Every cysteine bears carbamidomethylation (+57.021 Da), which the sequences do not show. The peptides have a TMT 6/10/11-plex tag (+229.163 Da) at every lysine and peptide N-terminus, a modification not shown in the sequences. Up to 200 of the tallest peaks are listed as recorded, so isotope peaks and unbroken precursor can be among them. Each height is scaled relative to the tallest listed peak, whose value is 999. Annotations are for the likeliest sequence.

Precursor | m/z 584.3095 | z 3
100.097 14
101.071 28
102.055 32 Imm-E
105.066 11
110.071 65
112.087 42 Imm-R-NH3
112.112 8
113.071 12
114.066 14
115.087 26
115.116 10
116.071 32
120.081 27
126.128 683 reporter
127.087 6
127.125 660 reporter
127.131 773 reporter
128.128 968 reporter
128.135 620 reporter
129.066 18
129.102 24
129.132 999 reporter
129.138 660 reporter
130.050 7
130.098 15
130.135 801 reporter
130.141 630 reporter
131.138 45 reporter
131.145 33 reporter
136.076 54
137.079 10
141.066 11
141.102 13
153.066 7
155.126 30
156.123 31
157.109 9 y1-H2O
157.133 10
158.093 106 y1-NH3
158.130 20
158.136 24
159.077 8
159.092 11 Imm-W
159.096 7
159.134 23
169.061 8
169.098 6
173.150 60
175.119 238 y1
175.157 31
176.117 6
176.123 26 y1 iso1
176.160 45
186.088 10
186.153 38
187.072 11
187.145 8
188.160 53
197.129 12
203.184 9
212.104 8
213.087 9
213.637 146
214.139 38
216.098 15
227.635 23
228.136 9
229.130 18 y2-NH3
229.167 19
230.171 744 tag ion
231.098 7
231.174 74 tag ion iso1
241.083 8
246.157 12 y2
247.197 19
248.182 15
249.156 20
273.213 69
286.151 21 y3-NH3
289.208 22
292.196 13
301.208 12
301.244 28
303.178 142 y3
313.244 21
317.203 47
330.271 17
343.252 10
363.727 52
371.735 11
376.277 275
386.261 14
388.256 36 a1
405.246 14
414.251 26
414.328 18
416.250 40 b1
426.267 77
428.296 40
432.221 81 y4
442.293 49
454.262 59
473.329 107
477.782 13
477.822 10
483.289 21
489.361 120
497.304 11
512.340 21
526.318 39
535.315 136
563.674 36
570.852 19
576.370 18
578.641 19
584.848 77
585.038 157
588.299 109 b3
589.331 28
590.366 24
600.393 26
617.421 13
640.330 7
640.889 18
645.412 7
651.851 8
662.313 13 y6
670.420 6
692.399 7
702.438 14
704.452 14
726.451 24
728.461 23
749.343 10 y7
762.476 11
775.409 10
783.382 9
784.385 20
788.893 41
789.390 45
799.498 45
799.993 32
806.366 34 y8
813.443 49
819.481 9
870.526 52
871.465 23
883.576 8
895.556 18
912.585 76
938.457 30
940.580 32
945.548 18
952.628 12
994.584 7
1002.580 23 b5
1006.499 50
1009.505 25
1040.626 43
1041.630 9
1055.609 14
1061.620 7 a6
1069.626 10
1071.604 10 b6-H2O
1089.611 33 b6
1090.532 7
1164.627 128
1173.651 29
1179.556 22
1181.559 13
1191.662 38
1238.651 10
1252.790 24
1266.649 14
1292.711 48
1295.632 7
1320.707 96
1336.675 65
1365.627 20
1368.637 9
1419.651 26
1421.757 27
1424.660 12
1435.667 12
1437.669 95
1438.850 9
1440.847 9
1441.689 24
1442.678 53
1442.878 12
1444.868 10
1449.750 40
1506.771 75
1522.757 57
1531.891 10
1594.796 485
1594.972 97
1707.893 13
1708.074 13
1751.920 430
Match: WGDKGSTEEGAR
Confidence in the match: 0.99
Other contenders: nothing close
Elemental formula: C69[13C]8H121N19[15N]2O25 | Monoisotopic mass: 1749.9052 Da | Share of listed intensity explained: 60% | Backbone bonds with an ion: 9 of 11 | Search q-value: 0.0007 | Protein's organism: Homo sapiens | Order taken from the database: G2-D3, T7-E8

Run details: The sample originates from Homo sapiens. Recorded for this sample: strain: iPSC line with NKX2-1 GFP and SFTPC tdTomato reporters; material: iPSC-derived alveolar epithelial type 2 cells; genotype: doxycycline-inducible KRAS G12D in AAVS1; extract: whole proteome; tmt mix: doxycycline vs vehicle. Protease used: trypsin. The instrument in this experiment was Q Exactive HF-X. The software merged each recognised isotope cluster into one peak at charge 1.